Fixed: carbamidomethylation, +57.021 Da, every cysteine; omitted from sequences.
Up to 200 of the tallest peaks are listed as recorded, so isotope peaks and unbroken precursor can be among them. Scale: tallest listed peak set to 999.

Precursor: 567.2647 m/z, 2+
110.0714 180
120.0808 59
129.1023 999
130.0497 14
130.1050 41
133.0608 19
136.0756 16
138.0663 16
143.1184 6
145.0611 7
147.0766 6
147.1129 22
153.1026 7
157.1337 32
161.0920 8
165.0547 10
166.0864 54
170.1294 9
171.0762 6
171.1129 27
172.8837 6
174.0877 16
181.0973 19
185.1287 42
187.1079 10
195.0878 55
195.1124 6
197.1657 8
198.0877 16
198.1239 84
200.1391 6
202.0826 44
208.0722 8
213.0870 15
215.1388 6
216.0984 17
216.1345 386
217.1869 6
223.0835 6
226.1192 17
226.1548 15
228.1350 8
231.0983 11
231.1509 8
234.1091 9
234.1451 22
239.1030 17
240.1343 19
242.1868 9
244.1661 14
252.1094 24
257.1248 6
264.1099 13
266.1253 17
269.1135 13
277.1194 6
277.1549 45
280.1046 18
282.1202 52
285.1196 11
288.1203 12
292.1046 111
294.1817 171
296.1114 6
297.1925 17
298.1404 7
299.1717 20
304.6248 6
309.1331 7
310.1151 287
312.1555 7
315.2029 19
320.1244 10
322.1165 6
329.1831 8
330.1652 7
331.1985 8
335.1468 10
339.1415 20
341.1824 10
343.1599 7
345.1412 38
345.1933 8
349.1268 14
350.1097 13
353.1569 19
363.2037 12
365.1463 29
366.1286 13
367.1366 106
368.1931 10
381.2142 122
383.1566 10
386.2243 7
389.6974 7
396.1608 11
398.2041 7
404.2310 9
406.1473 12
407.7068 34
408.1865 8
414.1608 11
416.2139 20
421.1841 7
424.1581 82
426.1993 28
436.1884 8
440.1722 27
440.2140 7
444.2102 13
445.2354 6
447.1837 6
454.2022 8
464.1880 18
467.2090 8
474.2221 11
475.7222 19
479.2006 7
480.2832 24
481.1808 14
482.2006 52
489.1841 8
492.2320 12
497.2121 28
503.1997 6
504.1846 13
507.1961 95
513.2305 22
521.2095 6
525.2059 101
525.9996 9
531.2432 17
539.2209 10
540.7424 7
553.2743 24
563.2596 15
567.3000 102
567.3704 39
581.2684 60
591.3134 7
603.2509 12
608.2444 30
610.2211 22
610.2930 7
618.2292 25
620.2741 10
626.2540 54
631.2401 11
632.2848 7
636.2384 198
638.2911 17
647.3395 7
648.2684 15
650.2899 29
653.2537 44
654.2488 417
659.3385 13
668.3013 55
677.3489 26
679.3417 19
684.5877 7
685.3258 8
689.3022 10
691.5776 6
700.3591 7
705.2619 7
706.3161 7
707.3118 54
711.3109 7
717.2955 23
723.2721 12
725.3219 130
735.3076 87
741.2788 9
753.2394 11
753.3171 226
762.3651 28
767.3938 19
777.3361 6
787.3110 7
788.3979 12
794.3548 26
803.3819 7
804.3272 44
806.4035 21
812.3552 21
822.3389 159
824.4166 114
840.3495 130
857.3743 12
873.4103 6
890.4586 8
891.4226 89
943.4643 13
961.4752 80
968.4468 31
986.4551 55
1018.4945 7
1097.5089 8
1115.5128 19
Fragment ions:
166.0864: y1+
294.1817: y2+
381.2142: y3+
480.2832: y4+
767.3938: y7+
824.4166: y8+
961.4752: y9+
1018.4945: y10+
310.1151: b3+
367.1366: b4+
424.1581: b5+
525.2059: b6+
654.2488: b7+
753.3171: b8+
840.3495: b9+
968.4468: b10+
277.1549: y2-NH3+
363.2037: y3-H2O+
591.3134: y5-H2O+
806.4035: y8-H2O+
943.4643: y9-H2O+
292.1046: b3-H2O+
349.1268: b4-H2O+
406.1473: b5-H2O+
507.1961: b6-H2O+
636.2384: b7-H2O+
735.3076: b8-H2O+
822.3389: b9-H2O+
475.7222: b10-H2O++
145.0611: a2+
282.1202: a3+
339.1415: a4+
396.1608: a5+
497.2121: a6+
626.2540: a7+
725.3219: a8+
812.3552: a9+
187.1079: internal-VS
195.0878: internal-GH
198.0877: internal-GGT-H2O
198.1239: internal-SK-H2O
213.0870: internal-TE-H2O
216.0984: internal-GGT
216.1345: internal-SK
231.0983: internal-TE
252.1094: internal-GHG
288.1203: internal-GTE
297.1925: internal-VSK-H2O
309.1331: internal-GHGG
312.1555: internal-TEV-H2O
315.2029: internal-VSK
330.1652: internal-TEV
345.1412: internal-GGTE
353.1569: internal-HGGT
110.0714: imm. H
120.0808: imm. F
Possible peptides:
  DGHGGTEVSKF: high
Modifications: none
Calculated mass: 1132.5149 Da
Precursor mass error: -0.0 ppm
Intensity explained: 55%
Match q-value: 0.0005
Protein match: Protein phosphatase ppm-1.G (ppm-1.G, P49595)
Organism: Caenorhabditis elegans
Measured neutral mass: 1132.515 Da

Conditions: Species of origin: Caenorhabditis elegans. Sample conditions: strain: syp-4::ha(ie29); gfp::cosa-1(meIs8); genotype: HA-tagged SYP-4, GFP-tagged COSA-1; material: meiotic nuclei from germline; time: young adult (48 hours after L1); medium: peptone-enriched nematode growth medium with E. coli OP50; treatment: bait: anti-HA antibody (SYP-4::HA); extract: anti-HA immunoprecipitation, in-gel digestion. For digestion, chymotrypsin was used.